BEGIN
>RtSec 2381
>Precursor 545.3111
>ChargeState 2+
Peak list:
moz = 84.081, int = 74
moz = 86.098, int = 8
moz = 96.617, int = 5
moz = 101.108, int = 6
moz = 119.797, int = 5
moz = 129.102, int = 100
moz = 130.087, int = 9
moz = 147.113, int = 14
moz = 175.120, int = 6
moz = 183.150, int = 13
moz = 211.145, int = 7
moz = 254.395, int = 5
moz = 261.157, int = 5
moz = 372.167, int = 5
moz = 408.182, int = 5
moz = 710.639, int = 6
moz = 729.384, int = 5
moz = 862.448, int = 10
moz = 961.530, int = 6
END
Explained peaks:
mz,ion
147.113,y1 +K
862.448,y8
961.530,y9 +V
129.102,y1-H2O
130.087,y1-NH3
211.145,b2-NH3
101.108,a1
84.081,immonium K-NH3
86.098,immonium L/I
Sequence: KVESGSIELK
ID confidence: fairly high, 90%
PTMs: none; Chemical formula: C47H84N12O17; Mass error: -0.1 ppm; Intensity explained: 79%; Protein match: Sugar ABC transporter, ATP-binding protein (SPD_0740, A0A0H2ZMV7); Order taken from the database: E3-L9

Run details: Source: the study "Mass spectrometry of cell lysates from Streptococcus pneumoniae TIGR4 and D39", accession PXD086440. Organisms in this study: Streptococcus pneumoniae TIGR4 and Streptococcus pneumoniae D39. Digestion enzyme: trypsin. Instrument | Q Exactive HF.